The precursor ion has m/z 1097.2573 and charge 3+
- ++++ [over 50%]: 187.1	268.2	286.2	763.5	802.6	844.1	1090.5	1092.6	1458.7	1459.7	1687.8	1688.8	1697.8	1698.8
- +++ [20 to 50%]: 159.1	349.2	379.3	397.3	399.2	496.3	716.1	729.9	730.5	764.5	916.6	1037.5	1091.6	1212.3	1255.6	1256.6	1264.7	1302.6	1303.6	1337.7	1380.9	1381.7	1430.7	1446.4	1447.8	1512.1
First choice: SVVLMSHLGR[Label:13C(6)15N(4)]PDGVPMPDK[Label:13C(6)15N(2)]YSLEPVAVELK[Label:13C(6)15N(2)] (confident)
PTMs: a heavy SILAC label on R10, a heavy SILAC label on K19 and a heavy SILAC label on K30 | Chemical formula: C128[13C]18H239N29[15N]8O43S2 | Monoisotopic mass: 3288.7461 Da | Mass error: +1.2 ppm | Source protein: Phosphoglycerate kinase 1 (PGK1, P00558) | Location: 57-86 | Observed mass: 3288.750 Da | Order not fixed by the main ion series: S1-V2, S6-L8, G9-R10, P11-D12, G13-V14, P15-M16, P17-K19, S21-E23, P24-A26, L29-K30
Explained peaks:
268.2  y2
397.3  y3
496.3  y4
763.5  y7
1092.6  y10
1255.6  y11
916.6  y16²⁺
1212.3  y22²⁺
1380.9  y25²⁺
1446.4  y26²⁺
187.1  b2
286.2  b3
399.2  b4
1090.5  b10
1302.6  b12
1458.7  b14
729.9  b14²⁺
844.1  b16²⁺
1512.1  b28²⁺
159.1  a2
764.5  y7 iso1
1091.6  b10 iso1
1256.6  y11 iso1
1459.7  b14 iso1

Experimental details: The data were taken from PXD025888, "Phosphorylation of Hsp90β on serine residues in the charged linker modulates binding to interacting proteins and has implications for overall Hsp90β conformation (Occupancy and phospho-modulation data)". Sample source (organism): Homo sapiens. Instrument used: Orbitrap Fusion. Fragments were measured at unit resolution, so match them within 0.5 m/z.